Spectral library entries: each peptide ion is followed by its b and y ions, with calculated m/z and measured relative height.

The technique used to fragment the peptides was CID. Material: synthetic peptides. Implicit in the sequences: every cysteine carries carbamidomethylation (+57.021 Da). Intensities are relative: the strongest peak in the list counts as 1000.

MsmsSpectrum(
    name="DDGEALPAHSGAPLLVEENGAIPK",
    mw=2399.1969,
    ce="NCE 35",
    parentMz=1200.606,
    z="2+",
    ms2={
    357.250: (19, "y3+"),
    417.125: (6, "b4+"),
    428.287: (9, "y4+"),
    485.308: (81, "y5+"),
    488.162: (46, "b5+"),
    561.247: (2, "b12++"),
    599.351: (100, "y6+"),
    601.246: (131, "b6+"),
    609.773: (6, "b13++"),
    640.366: (5, "y12++"),
    666.315: (10, "b14++"),
    698.299: (10, "b7+"),
    704.396: (9, "y14++"),
    722.857: (30, "b15++"),
    728.394: (108, "y7+"),
    769.336: (41, "b8+"),
    772.391: (14, "b16++"),
    816.441: (234, "y16++"),
    836.912: (18, "b17++"),
    857.436: (295, "y8+"),
    906.395: (363, "b9+"),
    956.505: (399, "y9+"),
    957.028: (399, "y19++"),
    958.455: (29, "b19++"),
    986.966: (150, "b20++"),
    992.547: (157, "y20++"),
    993.427: (453, "b10+"),
    1050.449: (97, "b11+"),
    1057.068: (61, "y21++"),
    1069.589: (196, "y10+"),
    1121.486: (740, "b12+"),
    1127.553: (35, "b23++"),
    1182.673: (117, "y11+"),
    1218.539: (18, "b13+"),
    1279.726: (1000, "y12+"),
    1331.623: (183, "b14+"),
    1350.763: (138, "y13+"),
    1407.784: (477, "y14+"),
    1444.707: (320, "b15+"),
    1494.816: (783, "y15+"),
    1543.775: (406, "b16+"),
    1631.875: (347, "y16+"),
    1672.818: (161, "b17+"),
    1702.912: (80, "y17+"),
    1799.965: (980, "y18+"),
    1801.860: (182, "b18+"),
    1913.049: (13, "y19+"),
    1915.903: (55, "b19+"),
    1972.925: (18, "b20+"),
    1984.086: (6, "y20+")
}
)

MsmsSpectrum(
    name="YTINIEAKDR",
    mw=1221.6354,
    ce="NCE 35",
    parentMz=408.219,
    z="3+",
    ms2={
    145.577: (1, "y2++"),
    175.119: (67, "y1+"),
    209.624: (8, "y3++"),
    245.143: (348, "y4++"),
    265.118: (557, "b2+"),
    290.146: (45, "y2+"),
    309.664: (37, "y5++"),
    366.206: (92, "y6++"),
    378.202: (10, "b3+"),
    418.241: (29, "y3+"),
    479.769: (44, "y8++"),
    489.278: (65, "y4+"),
    492.245: (19, "b4+"),
    524.769: (23, "b9++"),
    530.293: (1000, "y9++"),
    605.329: (13, "b5+"),
    618.321: (65, "y5+"),
    731.405: (29, "y6+"),
    734.372: (24, "b6+"),
    805.409: (1, "b7+"),
    845.448: (15, "y7+")
}
)

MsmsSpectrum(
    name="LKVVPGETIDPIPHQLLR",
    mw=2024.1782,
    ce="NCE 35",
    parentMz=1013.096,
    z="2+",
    ms2={
    288.203: (2, "y2+"),
    341.255: (10, "b3+"),
    401.287: (19, "y3+"),
    440.323: (70, "b4+"),
    529.346: (20, "y4+"),
    537.376: (15, "b5+"),
    575.329: (16, "b11++"),
    594.397: (50, "b6+"),
    601.356: (15, "y10++"),
    666.405: (35, "y5+"),
    680.398: (9, "b13++"),
    716.401: (25, "y12++"),
    723.440: (57, "b7+"),
    748.927: (12, "b14++"),
    763.457: (315, "y6+"),
    793.438: (246, "y14++"),
    812.956: (79, "b15++"),
    824.488: (72, "b8+"),
    842.973: (127, "y15++"),
    869.499: (26, "b16++"),
    876.541: (44, "y7+"),
    892.507: (75, "y16++"),
    937.572: (134, "b9+"),
    956.554: (65, "y17++"),
    973.594: (1000, "y8+"),
    1052.599: (488, "b10+"),
    1088.621: (69, "y9+"),
    1149.651: (24, "b11+"),
    1201.705: (40, "y10+"),
    1262.735: (150, "b12+"),
    1302.753: (71, "y11+"),
    1359.788: (14, "b13+"),
    1431.795: (27, "y12+"),
    1488.817: (22, "y13+"),
    1496.847: (17, "b14+"),
    1585.870: (540, "y14+"),
    1624.906: (39, "b15+"),
    1684.938: (33, "y15+"),
    1737.990: (8, "b16+"),
    1784.006: (2, "y16+"),
    1851.074: (32, "b17+")
}
)

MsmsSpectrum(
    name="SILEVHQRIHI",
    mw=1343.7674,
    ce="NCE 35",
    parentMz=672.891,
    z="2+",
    ms2={
    201.123: (22, "b2+"),
    269.161: (113, "y2+"),
    314.207: (39, "b3+"),
    340.192: (15, "b6++"),
    382.245: (39, "y3+"),
    402.235: (37, "y6++"),
    404.222: (15, "b7++"),
    443.250: (96, "b4+"),
    451.770: (52, "y7++"),
    482.272: (113, "b8++"),
    516.291: (172, "y8++"),
    538.346: (207, "y4+"),
    538.814: (207, "b9++"),
    542.318: (124, "b5+"),
    572.833: (370, "y9++"),
    607.344: (1000, "b10++"),
    629.375: (217, "y10++"),
    666.405: (144, "y5+"),
    679.377: (35, "b6+"),
    803.464: (348, "y6+"),
    807.436: (78, "b7+"),
    902.532: (130, "y7+"),
    963.537: (97, "b8+"),
    1031.574: (65, "y8+"),
    1076.621: (309, "b9+"),
    1144.659: (32, "y9+"),
    1213.680: (2, "b10+")
}
)

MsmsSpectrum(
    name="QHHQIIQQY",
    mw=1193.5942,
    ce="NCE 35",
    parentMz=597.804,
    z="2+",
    ms2={
    182.081: (45, "y1+"),
    266.125: (35, "b2+"),
    310.140: (218, "y2+"),
    379.209: (25, "b6++"),
    403.184: (68, "b3+"),
    438.198: (248, "y3+"),
    443.238: (130, "b7++"),
    465.246: (13, "y7++"),
    507.267: (1000, "b8++"),
    531.242: (48, "b4+"),
    551.282: (186, "y4+"),
    644.326: (176, "b5+"),
    664.366: (43, "y5+"),
    757.410: (340, "b6+"),
    792.425: (36, "y6+"),
    885.469: (248, "b7+"),
    929.484: (66, "y7+"),
    1013.528: (8, "b8+"),
    1066.543: (5, "y8+")
}
)

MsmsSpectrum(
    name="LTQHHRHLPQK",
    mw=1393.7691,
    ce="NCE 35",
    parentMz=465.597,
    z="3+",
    ms2={
    147.113: (58, "y1+"),
    215.139: (78, "b2+"),
    275.171: (8, "y2+"),
    309.161: (6, "b5++"),
    343.198: (67, "b3+"),
    372.224: (248, "y3+"),
    387.212: (142, "b6++"),
    389.738: (83, "y6++"),
    458.267: (1000, "y7++"),
    480.257: (160, "b4+"),
    485.308: (36, "y4+"),
    512.283: (391, "b8++"),
    526.797: (273, "y8++"),
    560.810: (162, "b9++"),
    590.826: (569, "y9++"),
    622.367: (75, "y5+"),
    624.839: (997, "b10++"),
    641.350: (360, "y10++"),
    773.417: (26, "b6+"),
    778.468: (27, "y6+"),
    910.475: (56, "b7+"),
    915.527: (6, "y7+"),
    1023.560: (30, "b8+")
}
)

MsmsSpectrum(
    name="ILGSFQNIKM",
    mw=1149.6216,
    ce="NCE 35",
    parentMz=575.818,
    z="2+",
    ms2={
    227.175: (981, "b2+"),
    278.153: (1000, "y2+"),
    284.197: (221, "b3+"),
    317.173: (3, "y5++"),
    371.229: (138, "b4+"),
    391.237: (118, "y3+"),
    434.223: (13, "y7++"),
    462.734: (262, "y8++"),
    501.293: (211, "b9++"),
    505.280: (346, "y4+"),
    518.297: (171, "b5+"),
    519.276: (754, "y9++")
}
)